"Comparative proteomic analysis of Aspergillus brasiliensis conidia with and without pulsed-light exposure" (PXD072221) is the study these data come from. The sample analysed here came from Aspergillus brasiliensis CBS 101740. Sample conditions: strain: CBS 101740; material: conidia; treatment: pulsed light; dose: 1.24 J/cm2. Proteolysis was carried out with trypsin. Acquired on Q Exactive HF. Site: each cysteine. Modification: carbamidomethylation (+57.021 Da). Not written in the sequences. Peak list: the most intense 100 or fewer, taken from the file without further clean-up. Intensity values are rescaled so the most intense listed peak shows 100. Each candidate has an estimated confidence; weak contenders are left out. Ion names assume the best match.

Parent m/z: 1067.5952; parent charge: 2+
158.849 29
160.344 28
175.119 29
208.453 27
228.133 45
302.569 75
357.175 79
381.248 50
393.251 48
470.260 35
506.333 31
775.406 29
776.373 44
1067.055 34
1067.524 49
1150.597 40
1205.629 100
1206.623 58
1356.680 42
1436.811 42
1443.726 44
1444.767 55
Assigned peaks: 393.251 = y3; 506.333 = y4; 1436.811 = y12; 228.133 = b2; 357.175 = b3; 470.260 = b4
Interpretation: LNELLDSLEFNQVIIFVK 0.90
Mods: none
Chemical formula: C100H160N22O29
Calculated monoisotopic mass: 2133.1722 Da
Mass error: +1.7 ppm
Matched intensity: 28%
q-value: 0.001
Residues whose order the peaks leave open: L1-N2, L5-D6, S7-I14, F16-K18